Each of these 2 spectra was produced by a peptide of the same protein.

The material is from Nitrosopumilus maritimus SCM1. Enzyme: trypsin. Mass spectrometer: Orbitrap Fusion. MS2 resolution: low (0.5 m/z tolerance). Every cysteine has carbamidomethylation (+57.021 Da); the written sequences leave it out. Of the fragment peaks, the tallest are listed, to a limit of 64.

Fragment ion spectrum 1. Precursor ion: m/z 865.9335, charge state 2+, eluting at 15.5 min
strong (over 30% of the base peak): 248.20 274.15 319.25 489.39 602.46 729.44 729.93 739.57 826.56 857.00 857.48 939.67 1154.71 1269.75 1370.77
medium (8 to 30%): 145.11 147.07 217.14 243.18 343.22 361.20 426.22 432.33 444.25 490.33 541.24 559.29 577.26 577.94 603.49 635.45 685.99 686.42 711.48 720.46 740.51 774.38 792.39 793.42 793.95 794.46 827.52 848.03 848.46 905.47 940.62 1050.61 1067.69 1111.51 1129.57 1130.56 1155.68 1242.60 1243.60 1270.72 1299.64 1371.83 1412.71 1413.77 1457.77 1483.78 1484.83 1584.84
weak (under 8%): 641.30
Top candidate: SGESTDSQISHIGLATK
Confidence: 0.99
Fragment assignments:
- 826.56: y8
- 489.39: y5
- 1154.71: y11
- 857.00: precursor-H2O++
- 939.67: y9
- 1269.75: y12
- 729.44: y14++
- 319.25: y3
- 248.20: y2
- 739.57: y7
- 602.46: y6
- 1370.77: y13
- 274.15: b3
- 1242.60: b12
- 827.52: y8 iso1
- 1067.69: y10
- 1155.68: y11 iso1
- 1412.71: b14
- 1483.78: b15
- 577.26: b6
- 1270.72: y12 iso1
- 1129.57: b11
- 905.47: b9
- 361.20: b4
- 685.99: y13++
- 147.07: y1
- 940.62: y9 iso1
- 1299.64: b13
- 145.11: b2
- 432.33: y4
- 1243.60: b12 iso1
- 1111.51: b11-H2O
- 577.94: y11++
- 792.39: b8
- 559.29: b6-H2O
- 774.38: b8-H2O
- 1484.83: b15 iso1
- 740.51: y7 iso1
- 1457.77: y14
- 1371.83: y13 iso1
- 444.25: b5-H2O
- 1130.56: b11 iso1
- 793.95: y15++
- 1413.77: b14 iso1
- 635.45: y12++
- 343.22: b4-H2O
- 490.33: y5 iso1
- 1584.84: b16
- 720.46: y14-H2O++
- 603.49: y6 iso1
- 1050.61: y10-NH3
- 641.30: b13-H2O++

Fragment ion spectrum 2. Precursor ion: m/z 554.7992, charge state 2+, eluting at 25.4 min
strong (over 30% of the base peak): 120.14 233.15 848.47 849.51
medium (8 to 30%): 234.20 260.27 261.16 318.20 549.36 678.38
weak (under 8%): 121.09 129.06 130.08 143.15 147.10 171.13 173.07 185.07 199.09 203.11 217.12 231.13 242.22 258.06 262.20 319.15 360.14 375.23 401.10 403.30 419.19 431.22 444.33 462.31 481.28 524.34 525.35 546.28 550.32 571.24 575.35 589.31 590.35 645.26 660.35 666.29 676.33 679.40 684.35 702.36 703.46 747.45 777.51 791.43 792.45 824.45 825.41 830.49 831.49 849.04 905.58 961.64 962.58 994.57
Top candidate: FIGLESSDLK
Confidence: 0.99
Fragment assignments:
- 848.47: y8
- 233.15: a2
- 261.16: b2
- 678.38: y6
- 260.27: y2
- 318.20: b3
- 549.36: y5
- 679.40: y6 iso1
- 791.43: y7
- 462.31: y4
- 961.64: y9
- 147.10: y1
- 403.30: a4
- 129.06: y1-H2O
- 375.23: y3
- 792.45: y7 iso1
- 962.58: b9
- 830.49: y8-H2O
- 660.35: y6-H2O
- 481.28: y9++
- 550.32: y5 iso1

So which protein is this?
Enolase (eno, A9A429).

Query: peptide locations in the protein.
FIGLESSDLK (70-79), SGESTDSQISHIGLATK (361-377).

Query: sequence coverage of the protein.
Coverage 7% (27/412 residues).